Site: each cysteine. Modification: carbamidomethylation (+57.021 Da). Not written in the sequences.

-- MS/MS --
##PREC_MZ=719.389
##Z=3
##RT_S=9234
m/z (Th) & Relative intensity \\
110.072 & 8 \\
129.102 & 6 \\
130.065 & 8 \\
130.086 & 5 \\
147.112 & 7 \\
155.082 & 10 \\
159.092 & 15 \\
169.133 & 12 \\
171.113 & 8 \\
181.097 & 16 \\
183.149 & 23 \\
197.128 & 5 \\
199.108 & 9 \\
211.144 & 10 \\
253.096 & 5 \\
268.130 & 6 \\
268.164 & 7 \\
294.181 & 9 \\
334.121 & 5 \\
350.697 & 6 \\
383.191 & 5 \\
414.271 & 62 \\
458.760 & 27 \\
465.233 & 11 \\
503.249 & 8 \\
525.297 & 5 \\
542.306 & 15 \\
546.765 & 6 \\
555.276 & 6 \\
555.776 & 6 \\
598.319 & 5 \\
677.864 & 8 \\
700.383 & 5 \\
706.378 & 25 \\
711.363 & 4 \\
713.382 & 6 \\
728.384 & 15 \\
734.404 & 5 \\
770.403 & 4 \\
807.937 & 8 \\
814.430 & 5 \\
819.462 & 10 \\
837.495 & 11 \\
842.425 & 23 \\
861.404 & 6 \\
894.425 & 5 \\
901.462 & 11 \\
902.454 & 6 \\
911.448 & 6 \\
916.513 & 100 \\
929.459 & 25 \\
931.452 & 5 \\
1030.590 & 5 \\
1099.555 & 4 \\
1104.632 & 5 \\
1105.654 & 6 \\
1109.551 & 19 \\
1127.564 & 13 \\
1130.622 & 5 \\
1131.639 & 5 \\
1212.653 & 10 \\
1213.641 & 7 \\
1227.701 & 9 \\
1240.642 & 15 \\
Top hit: SRINAWNSPTLPIYEPGLK
How sure: 99%
Formula: C99H154N26O28; Protein: UDP-glucose 6-dehydrogenase (UGDH, O60701); Species: Homo sapiens; Order taken from the database: S1-A5, P9-T10, Y14-E15, P16-L18
Assigned peaks: y1-18 129.102; y1-17 130.086; y1 147.112; internal PG 155.082; immonium W 159.092; internal GL 171.113; internal PT-18 181.097; internal LP-28 183.149; internal PT 199.108; internal LP 211.144; internal PGL 268.164; y4 414.271; y8^2 458.760; b8^2 465.233; internal PIYE 503.249; b5 542.306; b10-18^2 555.276; b10-17^2 555.776; y6 706.378; b6-17 711.363; p-18^3 713.382; b6 728.384; y14^2 807.937; a7 814.430; y7 819.462; b7 842.425; a8 901.462; b8-18 911.448; y8 916.513; b8 929.459; b10-18 1109.551; b10 1127.564; a11 1212.653; y11 1227.701; b11 1240.642

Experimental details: The sample was taken from Homo sapiens. Experimental condition: method: Q Exactive, LC-MS/MS. Fragmentation type: HCD.